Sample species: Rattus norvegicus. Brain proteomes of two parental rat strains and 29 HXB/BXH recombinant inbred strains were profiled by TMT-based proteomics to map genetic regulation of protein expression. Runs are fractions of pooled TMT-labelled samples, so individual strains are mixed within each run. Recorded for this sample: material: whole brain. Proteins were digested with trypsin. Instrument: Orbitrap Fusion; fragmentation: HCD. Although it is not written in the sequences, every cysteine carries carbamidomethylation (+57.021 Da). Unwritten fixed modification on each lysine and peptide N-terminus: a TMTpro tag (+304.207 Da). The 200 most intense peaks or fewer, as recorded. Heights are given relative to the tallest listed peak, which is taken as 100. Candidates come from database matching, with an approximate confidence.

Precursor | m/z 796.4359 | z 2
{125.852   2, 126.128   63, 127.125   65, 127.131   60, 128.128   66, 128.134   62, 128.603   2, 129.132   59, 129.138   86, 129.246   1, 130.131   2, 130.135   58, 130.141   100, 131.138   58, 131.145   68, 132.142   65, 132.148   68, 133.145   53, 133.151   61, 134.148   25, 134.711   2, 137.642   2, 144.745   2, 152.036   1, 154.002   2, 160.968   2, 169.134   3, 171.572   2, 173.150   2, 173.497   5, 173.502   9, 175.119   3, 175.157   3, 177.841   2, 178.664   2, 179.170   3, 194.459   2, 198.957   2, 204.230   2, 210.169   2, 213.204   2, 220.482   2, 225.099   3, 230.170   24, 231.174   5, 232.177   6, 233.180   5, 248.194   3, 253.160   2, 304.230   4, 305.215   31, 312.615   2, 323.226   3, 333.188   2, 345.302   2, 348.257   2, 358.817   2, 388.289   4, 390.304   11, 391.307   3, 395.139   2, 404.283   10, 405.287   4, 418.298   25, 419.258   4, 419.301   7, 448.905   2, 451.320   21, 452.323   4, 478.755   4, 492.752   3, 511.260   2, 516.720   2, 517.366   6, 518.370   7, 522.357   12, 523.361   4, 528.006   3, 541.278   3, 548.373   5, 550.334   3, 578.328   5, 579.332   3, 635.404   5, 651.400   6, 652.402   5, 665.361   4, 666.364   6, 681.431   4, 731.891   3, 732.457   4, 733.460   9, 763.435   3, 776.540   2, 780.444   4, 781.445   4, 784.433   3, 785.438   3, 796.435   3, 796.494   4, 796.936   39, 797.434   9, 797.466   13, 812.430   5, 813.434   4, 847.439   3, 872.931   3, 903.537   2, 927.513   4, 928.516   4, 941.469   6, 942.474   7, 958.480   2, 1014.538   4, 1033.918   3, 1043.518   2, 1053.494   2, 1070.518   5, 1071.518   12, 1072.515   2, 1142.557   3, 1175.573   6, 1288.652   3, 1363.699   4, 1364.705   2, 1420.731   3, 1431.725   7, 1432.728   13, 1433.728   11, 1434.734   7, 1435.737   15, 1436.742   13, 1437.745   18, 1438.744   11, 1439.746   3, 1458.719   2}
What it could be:
1) ICSFEEAK [near certain]
PTMs: only the fixed ones | Elemental formula: C58[13C]14H116N12[15N]4O21S | Share of listed intensity explained: 73% | Bonds covered: 7 of 7 | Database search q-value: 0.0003 | Observed mass: 1590.857 Da | Order not fixed by the main ion series: none
Ion assignments:
m/z 130.141: reporter
m/z 129.138: reporter
m/z 131.145: reporter
m/z 132.148: reporter
m/z 128.128: reporter
m/z 132.142: reporter
m/z 127.125: reporter
m/z 126.128: reporter
m/z 128.134: reporter
m/z 133.151: reporter
m/z 127.131: reporter
m/z 129.132: reporter
m/z 130.135: reporter
m/z 131.138: reporter
m/z 133.145: reporter
m/z 305.215: tag ion
m/z 418.298: b1
m/z 134.148: reporter
m/z 451.320: y1
m/z 522.357: y2
m/z 390.304: a1
m/z 419.301: b1 M+1
m/z 651.400: y3
m/z 941.469: b5
m/z 578.328: b2
m/z 812.430: b4
m/z 652.402: y3 M+1
m/z 1070.518: b6
m/z 928.516: y5 M+1
m/z 665.361: b3
m/z 927.513: y5
m/z 452.323: y1 M+1
m/z 523.361: y2 M+1
m/z 780.444: y4
m/z 1014.538: y6
m/z 781.445: y4 M+1
m/z 813.434: b4 M+1
m/z 579.332: b2 M+1
m/z 391.307: a1 M+1
m/z 784.433: a4
m/z 550.334: a2
m/z 785.438: a4 M+1
m/z 796.435: precursor^2
m/z 395.139: internal-CSF
m/z 130.131: reporter